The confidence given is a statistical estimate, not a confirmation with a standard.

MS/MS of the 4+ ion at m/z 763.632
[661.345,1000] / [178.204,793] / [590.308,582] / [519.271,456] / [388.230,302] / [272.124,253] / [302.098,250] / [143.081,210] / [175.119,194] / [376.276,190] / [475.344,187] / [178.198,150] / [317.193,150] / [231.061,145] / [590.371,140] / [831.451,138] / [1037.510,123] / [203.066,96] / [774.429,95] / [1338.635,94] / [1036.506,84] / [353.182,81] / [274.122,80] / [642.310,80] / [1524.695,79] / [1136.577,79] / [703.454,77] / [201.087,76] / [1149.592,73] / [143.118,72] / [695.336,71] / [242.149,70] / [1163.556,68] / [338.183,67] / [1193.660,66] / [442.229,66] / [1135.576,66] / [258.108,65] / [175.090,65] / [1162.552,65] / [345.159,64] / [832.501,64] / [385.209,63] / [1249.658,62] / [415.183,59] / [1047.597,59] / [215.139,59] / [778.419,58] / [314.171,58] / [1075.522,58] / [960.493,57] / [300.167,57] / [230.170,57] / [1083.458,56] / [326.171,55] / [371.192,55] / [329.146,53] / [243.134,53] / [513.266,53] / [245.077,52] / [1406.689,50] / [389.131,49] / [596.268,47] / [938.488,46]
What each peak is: 175.119 [y1+], 317.193 [y3+], 388.230 [y4+], 519.271 [y5+], 590.308 [y6+], 661.345 [y7+], 774.429 [y8+], 831.451 [y9+], 960.493 [y10+], 1075.522 [y11+], 1162.552 [y12+], 143.081 [b2+], 272.124 [b3+], 385.209 [b4+], 442.229 [b5+], 513.266 [b6+], 642.310 [b7+], 300.167 [y3-NH3+], 1037.510 [b21-H2O++], 201.087 [internal AE], 203.066 [internal SD], 215.139 [internal EL-CO], 242.149 [internal LGA], 243.134 [internal EL], 245.077 [internal DE], 258.108 [internal GAE], 274.122 [internal AAM], 302.098 [internal DEG], 314.171 [internal AEL], 338.183 [internal ISH], 345.159 [internal AAMA], 371.192 [internal AELG], 389.131 [internal SDEG], 415.183 [internal DEGI], 1163.556 [y12+ isotope]
Possible identities:
1. AAELGAELGAQAISHLEEVSDEGIAAMAAAR	0.99
PTMs: none; Elemental formula: C128H211N37O47S; Calculated mass: 3050.4979 Da; Cleavages seen: 17 of 30; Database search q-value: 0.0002; Species: Mus musculus

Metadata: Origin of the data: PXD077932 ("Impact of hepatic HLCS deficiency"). The sample was sourced from Mus musculus. Sample details: run type: fraction series; material: liver; genotype: Hlcs floxed; time: 24 h fasted; tmt mix: eGFP-injected control and iCre-injected Hlcs liver knockout; fraction: 18. The digestion used trypsin. Fragmentation was carried out by HCD, with Orbitrap Fusion Lumos as the instrument.